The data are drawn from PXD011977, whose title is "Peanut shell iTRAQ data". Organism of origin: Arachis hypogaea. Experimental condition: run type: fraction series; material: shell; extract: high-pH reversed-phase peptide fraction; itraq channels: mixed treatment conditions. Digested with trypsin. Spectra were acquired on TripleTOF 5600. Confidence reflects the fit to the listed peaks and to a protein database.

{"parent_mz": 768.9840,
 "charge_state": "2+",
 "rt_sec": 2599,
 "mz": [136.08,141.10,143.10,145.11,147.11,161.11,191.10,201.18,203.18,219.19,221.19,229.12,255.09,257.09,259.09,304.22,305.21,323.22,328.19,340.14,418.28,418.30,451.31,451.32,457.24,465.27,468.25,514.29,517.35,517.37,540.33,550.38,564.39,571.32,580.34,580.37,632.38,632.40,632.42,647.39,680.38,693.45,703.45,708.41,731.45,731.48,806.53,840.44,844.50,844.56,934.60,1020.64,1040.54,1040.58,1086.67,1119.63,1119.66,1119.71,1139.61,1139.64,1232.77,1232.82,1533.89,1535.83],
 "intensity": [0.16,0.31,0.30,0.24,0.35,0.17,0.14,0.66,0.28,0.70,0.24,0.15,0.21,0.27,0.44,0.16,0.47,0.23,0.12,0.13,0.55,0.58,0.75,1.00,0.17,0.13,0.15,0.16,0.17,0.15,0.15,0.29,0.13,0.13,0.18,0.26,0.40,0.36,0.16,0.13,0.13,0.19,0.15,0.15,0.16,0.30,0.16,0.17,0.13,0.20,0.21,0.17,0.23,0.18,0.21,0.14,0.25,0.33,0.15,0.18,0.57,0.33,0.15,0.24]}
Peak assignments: {"y1": 451.32, "y2": 580.37, "y3": 693.45, "y4": 806.53, "y6": 1020.64, "y7": 1119.71, "b1": 418.30, "b2": 517.37, "b3": 632.40, "b4": 731.45, "b5": 844.56, "b7": 1086.67, "int(DVL)": 328.19}
Leading candidate: (itraq8)-IVDVLLEK(itraq8)
Chance of being right: 0.80
Other possibilities: (itraq8)-LVDVLLEK(itraq8) (confidence 0.20)
These differ only by I and L, which have the same mass.
Neutral mass: 1535.953 Da